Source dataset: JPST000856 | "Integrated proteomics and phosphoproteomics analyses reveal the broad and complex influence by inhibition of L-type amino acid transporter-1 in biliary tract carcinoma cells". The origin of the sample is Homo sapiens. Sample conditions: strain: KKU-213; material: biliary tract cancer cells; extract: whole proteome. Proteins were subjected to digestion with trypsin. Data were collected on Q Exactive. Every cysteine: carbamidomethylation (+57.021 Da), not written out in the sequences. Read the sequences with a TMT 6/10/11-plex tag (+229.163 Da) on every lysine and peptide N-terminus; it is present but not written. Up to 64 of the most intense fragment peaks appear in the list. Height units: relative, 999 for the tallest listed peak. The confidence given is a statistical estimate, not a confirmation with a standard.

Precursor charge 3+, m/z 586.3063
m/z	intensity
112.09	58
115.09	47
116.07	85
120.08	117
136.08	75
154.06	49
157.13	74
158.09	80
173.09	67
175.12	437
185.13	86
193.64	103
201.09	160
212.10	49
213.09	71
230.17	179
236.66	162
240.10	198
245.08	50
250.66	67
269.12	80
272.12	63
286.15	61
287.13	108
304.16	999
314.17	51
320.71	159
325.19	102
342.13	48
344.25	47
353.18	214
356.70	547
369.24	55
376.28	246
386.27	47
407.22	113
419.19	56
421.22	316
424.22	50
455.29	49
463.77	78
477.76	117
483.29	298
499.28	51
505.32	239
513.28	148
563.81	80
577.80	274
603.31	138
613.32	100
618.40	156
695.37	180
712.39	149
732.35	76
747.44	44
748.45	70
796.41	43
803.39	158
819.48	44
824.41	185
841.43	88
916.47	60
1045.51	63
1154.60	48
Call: RNPDELAEALDER
Estimated confidence: almost certain
Precursor error: +0.9 ppm
Intensity explained: 69%
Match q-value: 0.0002
From protein: PDZ domain-containing protein GIPC1 (GIPC1, O14908)
Location: 295-307
Species: Homo sapiens
Order taken from the database: P3-D4
Labelled peaks:
112.09	R-NH3 immonium
157.13	int. LA-CO
158.09	y1-NH3
173.09	int. AE-CO
175.12	y1
185.13	int. LA
193.64	b1++
201.09	int. AE
212.10	int. NP
213.09	int. PD
230.17	tag ion
245.08	int. DE
250.66	b2++
272.12	int. AEA
286.15	y2-H2O
287.13	y2-NH3
304.16	y2
314.17	int. ELA
342.13	int. PDE
356.70	b4++
386.27	b1
419.19	y3
421.22	b5++
477.76	b6++
483.29	b2-NH3
513.28	b7++
577.80	b8++
603.31	y5
613.32	b9++
695.37	b4-NH3
712.39	b4
732.35	y6
803.39	y7
824.41	b5-NH3
841.43	b5
916.47	y8
1045.51	y9
1154.60	b8